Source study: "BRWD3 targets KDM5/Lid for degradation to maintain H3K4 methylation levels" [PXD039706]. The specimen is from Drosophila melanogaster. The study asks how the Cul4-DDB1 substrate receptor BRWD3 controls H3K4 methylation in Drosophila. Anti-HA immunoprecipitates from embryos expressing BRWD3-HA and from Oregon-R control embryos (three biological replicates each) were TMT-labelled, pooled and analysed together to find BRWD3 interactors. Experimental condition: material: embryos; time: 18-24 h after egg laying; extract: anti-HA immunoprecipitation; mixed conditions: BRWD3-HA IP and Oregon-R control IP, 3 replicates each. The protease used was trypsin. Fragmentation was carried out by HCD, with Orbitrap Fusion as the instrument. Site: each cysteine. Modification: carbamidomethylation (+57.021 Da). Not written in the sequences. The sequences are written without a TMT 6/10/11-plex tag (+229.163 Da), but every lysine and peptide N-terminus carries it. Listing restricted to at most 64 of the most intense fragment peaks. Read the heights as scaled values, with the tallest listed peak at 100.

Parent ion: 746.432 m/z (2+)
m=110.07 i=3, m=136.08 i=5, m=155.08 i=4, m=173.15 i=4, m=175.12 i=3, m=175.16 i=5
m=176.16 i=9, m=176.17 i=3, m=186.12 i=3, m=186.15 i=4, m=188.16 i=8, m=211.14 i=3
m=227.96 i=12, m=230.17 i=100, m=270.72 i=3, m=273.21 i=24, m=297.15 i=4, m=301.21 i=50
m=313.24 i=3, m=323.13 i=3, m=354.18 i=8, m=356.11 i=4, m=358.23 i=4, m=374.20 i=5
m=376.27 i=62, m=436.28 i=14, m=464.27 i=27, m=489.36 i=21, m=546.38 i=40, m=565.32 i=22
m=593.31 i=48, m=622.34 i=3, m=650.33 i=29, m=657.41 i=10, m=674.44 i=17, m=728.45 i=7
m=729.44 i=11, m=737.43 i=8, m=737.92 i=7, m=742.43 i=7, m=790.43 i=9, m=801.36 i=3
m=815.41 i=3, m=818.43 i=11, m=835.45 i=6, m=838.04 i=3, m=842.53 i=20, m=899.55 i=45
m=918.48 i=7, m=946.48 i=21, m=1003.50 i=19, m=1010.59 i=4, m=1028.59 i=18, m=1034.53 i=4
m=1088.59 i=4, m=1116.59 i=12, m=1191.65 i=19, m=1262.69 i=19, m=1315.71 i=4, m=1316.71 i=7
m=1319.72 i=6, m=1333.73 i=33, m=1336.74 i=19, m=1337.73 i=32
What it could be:
  AYEGPAQGIK - high
Modified residues: only the fixed ones
Elemental formula: C62[13C]8H112N14[15N]2O19
Explained intensity: 75%
Bond coverage: 8 of 9
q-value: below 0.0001
Source protein: GEO07753p1 (Dmel\CG11151, Q9VY92)
Residues: 53-62
Matched peaks: 136.08 = imm(Y); 155.08 = int. GP; 230.17 = cleaved tag; 273.21 = a1; 297.15 = int. PAQ; 301.21 = b1; 354.18 = int. GPAQ; 376.27 = y1; 436.28 = a2; 464.27 = b2; 489.36 = y2; 546.38 = y3; 565.32 = a3; 593.31 = b3; 622.34 = a4; 650.33 = b4; 657.41 = y4-NH3; 674.44 = y4; 728.45 = y5-NH3; 737.43 = p-H2O^2; 737.92 = p-NH3^2; 790.43 = a6; 818.43 = b6; 842.53 = y6; 899.55 = y7; 918.48 = a7; 946.48 = b7; 1003.50 = b8; 1010.59 = y8-H2O; 1028.59 = y8; 1088.59 = a9; 1116.59 = b9; 1191.65 = y9